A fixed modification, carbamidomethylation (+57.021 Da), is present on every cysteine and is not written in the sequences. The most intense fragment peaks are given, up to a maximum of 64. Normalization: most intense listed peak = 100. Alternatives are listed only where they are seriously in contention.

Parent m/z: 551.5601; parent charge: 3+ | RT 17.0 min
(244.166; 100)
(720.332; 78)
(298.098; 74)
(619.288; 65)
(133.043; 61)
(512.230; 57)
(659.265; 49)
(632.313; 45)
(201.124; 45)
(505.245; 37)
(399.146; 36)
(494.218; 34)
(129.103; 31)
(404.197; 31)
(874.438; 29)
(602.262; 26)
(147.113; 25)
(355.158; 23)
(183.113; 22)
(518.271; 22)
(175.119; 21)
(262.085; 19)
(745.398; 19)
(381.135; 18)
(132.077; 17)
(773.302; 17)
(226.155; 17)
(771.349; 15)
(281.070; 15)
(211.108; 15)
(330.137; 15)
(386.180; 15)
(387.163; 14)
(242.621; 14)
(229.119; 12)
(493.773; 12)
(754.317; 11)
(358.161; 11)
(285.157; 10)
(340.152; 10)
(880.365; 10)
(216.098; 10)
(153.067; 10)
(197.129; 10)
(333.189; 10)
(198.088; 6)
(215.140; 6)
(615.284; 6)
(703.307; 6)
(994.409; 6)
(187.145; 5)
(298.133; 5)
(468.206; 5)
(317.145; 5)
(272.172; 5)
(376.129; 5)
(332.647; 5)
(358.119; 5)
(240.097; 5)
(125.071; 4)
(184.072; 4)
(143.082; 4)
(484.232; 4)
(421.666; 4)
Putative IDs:
#1 CHTIM[+15.9949]NCTNTCPK, near certain
PTMs: oxidation on M5
Molecular formula: C63H105N21O23S4
Theoretical neutral mass: 1651.6575 Da
Intensity explained: 65%
Backbone bonds with an ion: 11 of 12
Peak identities: 129.103 [y1-H2O], 133.043 [a1], 147.113 [y1], 187.145 [int TI-CO], 197.129 [int TI-H2O], 198.088 [int TN-H2O], 215.140 [int TI], 216.098 [int TN], 226.155 [y2-H2O], 244.166 [y2], 262.085 [int M[+15.9949]N], 298.098 [b2], 317.145 [int TNT], 330.137 [b5^2+], 358.119 [int NCT-H2O], 376.129 [int NCT], 381.135 [b3-H2O], 399.146 [b3], 404.197 [y3], 484.232 [a4], 494.218 [b4-H2O], 505.245 [y4], 512.230 [b4], 602.262 [y5-NH3], 619.288 [y5], 659.265 [b5], 703.307 [y6-NH3], 720.332 [y6], 773.302 [b6], 880.365 [y7], 994.409 [y8]

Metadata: The sample derives from Paracoccus denitrificans PD1222. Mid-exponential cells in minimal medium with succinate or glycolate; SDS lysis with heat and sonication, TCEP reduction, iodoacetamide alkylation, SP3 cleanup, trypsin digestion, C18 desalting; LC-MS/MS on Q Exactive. Proteins were subjected to digestion with trypsin. Instrument for these spectra: Q Exactive.